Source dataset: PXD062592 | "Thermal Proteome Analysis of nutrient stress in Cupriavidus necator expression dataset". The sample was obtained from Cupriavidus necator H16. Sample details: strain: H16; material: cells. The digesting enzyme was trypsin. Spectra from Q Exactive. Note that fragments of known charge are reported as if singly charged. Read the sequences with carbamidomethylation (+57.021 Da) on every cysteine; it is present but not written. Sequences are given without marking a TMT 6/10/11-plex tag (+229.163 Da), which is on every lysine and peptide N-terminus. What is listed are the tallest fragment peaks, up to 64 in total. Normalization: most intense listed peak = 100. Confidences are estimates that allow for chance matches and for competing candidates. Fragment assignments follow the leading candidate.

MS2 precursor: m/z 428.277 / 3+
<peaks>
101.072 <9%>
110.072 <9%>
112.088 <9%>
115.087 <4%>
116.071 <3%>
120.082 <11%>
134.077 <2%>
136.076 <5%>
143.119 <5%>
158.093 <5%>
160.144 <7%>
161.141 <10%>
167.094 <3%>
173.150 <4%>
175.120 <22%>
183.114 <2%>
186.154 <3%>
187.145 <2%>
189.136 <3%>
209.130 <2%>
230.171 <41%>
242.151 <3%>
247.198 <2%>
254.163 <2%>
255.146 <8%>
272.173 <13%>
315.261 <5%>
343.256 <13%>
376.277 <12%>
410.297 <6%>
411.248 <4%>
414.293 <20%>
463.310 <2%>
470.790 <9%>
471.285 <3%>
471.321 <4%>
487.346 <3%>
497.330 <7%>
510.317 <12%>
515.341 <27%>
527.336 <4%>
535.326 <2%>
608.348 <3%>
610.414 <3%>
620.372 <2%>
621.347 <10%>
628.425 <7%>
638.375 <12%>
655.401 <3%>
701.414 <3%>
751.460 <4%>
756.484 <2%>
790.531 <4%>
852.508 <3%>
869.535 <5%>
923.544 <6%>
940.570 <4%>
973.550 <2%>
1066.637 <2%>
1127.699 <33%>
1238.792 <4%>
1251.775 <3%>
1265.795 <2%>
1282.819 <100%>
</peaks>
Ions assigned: 101.072 is immonium Q, 112.088 is immonium R-NH3, 158.093 is y1-NH3, 175.120 is y1, 230.171 is intact tag, 254.163 is y2-H2O, 255.146 is y2-NH3, 272.173 is y2, 315.261 is a1, 343.256 is b1, 411.248 is y3-NH3, 414.293 is b2, 470.790 is y8^2, 487.346 is a3, 497.330 is b3-H2O, 510.317 is y4-NH3, 515.341 is b3, 610.414 is b4-H2O, 628.425 is b4, 638.375 is y5-NH3, 655.401 is y5, 751.460 is y6-NH3, 756.484 is b5, 852.508 is y7-NH3, 869.535 is y7, 923.544 is y8-NH3, 940.570 is y8, 1282.819 is precursor
First choice: IATLQVRPR, very strong
Modified residues: only the fixed ones; Molecular formula: C54[13C]4H104N17[15N]O14; Explained intensity: 67%; Bond coverage: 7 of 8; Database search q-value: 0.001; Source protein: Malate synthase (aceB, Q0K9K7); Location: 157-165; Species: Cupriavidus necator; Order taken from the database: V6-R7